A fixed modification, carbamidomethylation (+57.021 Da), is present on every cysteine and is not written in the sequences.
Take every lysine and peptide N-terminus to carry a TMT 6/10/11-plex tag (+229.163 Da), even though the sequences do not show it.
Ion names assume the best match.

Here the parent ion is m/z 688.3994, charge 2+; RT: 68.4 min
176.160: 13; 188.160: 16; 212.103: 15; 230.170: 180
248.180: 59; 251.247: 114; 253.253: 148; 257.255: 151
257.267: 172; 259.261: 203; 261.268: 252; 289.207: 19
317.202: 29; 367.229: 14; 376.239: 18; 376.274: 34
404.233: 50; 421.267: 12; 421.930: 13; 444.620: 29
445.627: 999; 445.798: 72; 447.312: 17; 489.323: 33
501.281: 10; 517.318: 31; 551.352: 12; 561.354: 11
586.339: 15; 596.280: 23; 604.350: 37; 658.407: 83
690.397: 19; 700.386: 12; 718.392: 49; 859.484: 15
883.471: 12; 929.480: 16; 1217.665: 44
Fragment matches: 230.170 whole tag, 289.207 a1, 317.202 b1, 376.239 a2, 376.274 y1, 404.233 b2, 447.312 y2, 489.323 a3, 517.318 b3, 561.354 y3, 586.339 b4-H2O, 604.350 b4, 658.407 y4, 690.397 a5, 700.386 b5-H2O, 718.392 b5, 859.484 y6, 929.480 b7
Candidates, best first:
1) SSISNPNAK (secure)
PTMs: only the fixed ones
Formula: C53[13C]8H104N14[15N]2O19
Theoretical neutral mass: 1374.7873 Da
Error: -2.2 ppm
Backbone bonds with an ion: 8 of 8
Protein: Protein YIPF (MGAL_10B044141, A0A8B6C107)
Protein positions: 343-351
Organism: Mytilus galloprovincialis
Precursor neutral mass: 1374.784 Da
Residues the ladder does not order: none

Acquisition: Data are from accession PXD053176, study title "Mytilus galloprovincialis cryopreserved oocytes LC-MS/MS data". This one is from Mytilus galloprovincialis. Conditions of this sample: material: oocytes; multiplexed conditions: seawater control, DMSO 1.5 M, ethylene glycol 1.5 M, each cryoprotectant with flash freezing or monitored slow freezing; fraction: 5. The proteins underwent trypsin digestion. The data come from LTQ Orbitrap Elite.